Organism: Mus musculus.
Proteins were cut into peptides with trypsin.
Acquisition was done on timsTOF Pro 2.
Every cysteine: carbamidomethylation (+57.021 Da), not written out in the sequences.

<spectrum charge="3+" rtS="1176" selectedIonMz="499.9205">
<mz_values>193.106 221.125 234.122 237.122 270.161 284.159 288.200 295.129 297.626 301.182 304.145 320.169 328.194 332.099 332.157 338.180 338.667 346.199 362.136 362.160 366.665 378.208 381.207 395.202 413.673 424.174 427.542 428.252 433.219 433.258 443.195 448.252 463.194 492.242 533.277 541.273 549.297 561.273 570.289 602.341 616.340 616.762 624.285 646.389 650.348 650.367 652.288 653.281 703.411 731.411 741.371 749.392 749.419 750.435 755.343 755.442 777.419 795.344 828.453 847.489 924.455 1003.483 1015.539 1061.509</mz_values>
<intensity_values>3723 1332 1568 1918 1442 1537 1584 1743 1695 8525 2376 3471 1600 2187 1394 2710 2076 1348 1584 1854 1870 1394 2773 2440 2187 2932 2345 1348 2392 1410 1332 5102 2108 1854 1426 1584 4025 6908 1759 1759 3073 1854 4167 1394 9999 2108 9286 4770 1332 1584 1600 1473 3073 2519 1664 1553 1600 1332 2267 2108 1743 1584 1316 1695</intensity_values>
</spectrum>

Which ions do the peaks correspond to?
y6 (650.348), b6 (652.288), y3 (301.182), y4 (448.252), a6 (624.285), y5 (549.297), b3-18 (320.169), y7 (749.419), b3 (338.180), b4 (395.202), y8-18 (828.453), y7-18 (731.411), y3-17 (284.159)

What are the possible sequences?
SLHGPCPVTTFGPK - 99%

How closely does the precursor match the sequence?
The m/z calculates to 499.9221, so the error is -3.3 ppm.

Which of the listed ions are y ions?
y3, y4, y5, y6 and y7.